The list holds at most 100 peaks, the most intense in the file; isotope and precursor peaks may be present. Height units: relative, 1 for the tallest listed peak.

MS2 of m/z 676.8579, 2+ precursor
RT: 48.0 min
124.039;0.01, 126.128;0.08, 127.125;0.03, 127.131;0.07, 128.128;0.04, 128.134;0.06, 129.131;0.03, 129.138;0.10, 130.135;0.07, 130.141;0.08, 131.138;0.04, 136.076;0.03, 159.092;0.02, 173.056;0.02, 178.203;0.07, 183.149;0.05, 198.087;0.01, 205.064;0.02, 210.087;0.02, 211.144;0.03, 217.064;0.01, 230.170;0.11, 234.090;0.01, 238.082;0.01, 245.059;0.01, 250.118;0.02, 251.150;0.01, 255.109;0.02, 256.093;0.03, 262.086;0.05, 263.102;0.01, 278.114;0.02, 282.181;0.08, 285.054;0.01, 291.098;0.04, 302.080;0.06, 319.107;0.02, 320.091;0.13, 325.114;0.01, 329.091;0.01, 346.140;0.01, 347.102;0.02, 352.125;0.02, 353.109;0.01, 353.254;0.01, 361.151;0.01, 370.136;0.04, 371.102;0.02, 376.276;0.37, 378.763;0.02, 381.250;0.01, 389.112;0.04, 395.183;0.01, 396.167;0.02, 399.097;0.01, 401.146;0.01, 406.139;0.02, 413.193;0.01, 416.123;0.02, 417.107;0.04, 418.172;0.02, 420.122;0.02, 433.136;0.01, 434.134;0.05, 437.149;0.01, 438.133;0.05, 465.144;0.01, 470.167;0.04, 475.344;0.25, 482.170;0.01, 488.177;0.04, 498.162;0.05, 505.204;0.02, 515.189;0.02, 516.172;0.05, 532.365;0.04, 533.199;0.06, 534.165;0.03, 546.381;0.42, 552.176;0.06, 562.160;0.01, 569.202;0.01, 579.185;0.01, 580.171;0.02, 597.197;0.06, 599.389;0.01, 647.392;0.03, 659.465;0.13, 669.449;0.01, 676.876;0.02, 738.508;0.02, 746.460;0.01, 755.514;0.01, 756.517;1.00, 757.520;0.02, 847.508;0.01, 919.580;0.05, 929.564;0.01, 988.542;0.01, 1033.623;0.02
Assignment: DGM[+15.9949]NYPIAVK[+229.1629] (99%)
Error: +0.3 ppm
Explained intensity: 78%
Backbone bonds with an ion: 8 of 9
Observed mass: 1351.701 Da
Stretches of unproven order: D1-G2
Peak annotations:
mz,ion
126.128,reporter ion
127.125,reporter ion
127.131,reporter ion
128.128,reporter ion
128.134,reporter ion
129.131,reporter ion
129.138,reporter ion
130.135,reporter ion
130.141,reporter ion
131.138,reporter ion
136.076,immonium Y
173.056,b2
183.149,int. PI-28
205.064,int. GM[+15.9949]
211.144,int. PI
230.170,cleaved tag
234.090,int. M[+15.9949]N-28
250.118,int. NY-28
256.093,b3-64
262.086,int. M[+15.9949]N
278.114,int. NY
282.181,int. PIA
302.080,b3-18
319.107,int. GM[+15.9949]N
320.091,b3
370.136,b4-64
376.276,y1
378.763,y5^2
381.250,int. PIAV
406.139,a4
416.123,b4-18
417.107,b4-17
434.134,b4
475.344,y2
482.170,int. GM[+15.9949]NY
533.199,b5-64
546.381,y3
569.202,a5
579.185,b5-18
580.171,b5-17
597.197,b5
659.465,y4
756.517,y5
757.520,y5 isotope
919.580,y6
1033.623,y7

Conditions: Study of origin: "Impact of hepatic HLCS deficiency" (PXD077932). Source organism: Mus musculus. Proteolysis: trypsin. Fragmentation was carried out by HCD, with Orbitrap Fusion Lumos as the instrument.